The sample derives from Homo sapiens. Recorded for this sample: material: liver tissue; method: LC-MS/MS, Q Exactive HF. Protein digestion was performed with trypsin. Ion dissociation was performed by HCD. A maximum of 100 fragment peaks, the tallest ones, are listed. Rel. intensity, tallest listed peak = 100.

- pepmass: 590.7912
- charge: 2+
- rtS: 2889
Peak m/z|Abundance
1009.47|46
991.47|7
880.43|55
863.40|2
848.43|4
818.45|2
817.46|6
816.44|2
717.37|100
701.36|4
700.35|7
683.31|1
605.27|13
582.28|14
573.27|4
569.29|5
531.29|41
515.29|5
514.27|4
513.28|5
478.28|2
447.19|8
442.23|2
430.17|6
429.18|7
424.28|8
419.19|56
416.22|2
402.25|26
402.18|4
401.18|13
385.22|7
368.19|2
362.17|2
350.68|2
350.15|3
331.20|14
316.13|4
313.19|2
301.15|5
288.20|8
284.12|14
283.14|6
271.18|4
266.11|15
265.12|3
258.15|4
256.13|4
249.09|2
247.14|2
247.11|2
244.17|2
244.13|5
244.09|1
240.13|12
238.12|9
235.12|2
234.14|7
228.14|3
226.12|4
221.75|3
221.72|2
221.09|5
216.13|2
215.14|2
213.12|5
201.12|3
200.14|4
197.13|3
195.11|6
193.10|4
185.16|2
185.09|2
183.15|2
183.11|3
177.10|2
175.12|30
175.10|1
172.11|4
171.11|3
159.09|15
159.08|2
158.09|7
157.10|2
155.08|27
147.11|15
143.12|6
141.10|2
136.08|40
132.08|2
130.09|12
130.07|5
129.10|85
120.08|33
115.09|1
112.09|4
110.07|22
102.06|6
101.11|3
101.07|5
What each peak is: 175.12 [y1], 288.20 [y2], 402.25 [y3], 531.29 [y4], 717.37 [y5], 880.43 [y6], 1009.47 [y7], 172.11 [b1], 301.15 [b2], 158.09 [y1-17], 271.18 [y2-17], 385.22 [y3-17], 513.28 [y4-18], 514.27 [y4-17], 700.35 [y5-17], 350.68 [y5-17^2+], 863.40 [y6-17], 991.47 [y7-18], 283.14 [b2-18], 284.12 [b2-17], 582.28 [p-17^2+], 200.14 [internal NL-28], 228.14 [internal NL], 244.09 [internal EN], 316.13 [internal WE], 350.15 [internal YW], 430.17 [internal WEN], 101.11 [imm K], 102.06 [imm E], 112.09 [imm R-17], 136.08 [imm Y], 159.09 [imm W]
Call: (carb)-KEYWENLR
Certainty: high
PTMs: carbamylation on the N-terminus
Monoisotopic mass: 1179.5673 Da
Precursor mass error: +0.5 ppm
Intensity explained: 49%
Cleavages seen: 7 of 7
Source protein: Betaine--homocysteine S-methyltransferase 1 (BHMT, Q93088)
Location: 349-356
Taxon: Homo sapiens
Neutral mass: 1179.568 Da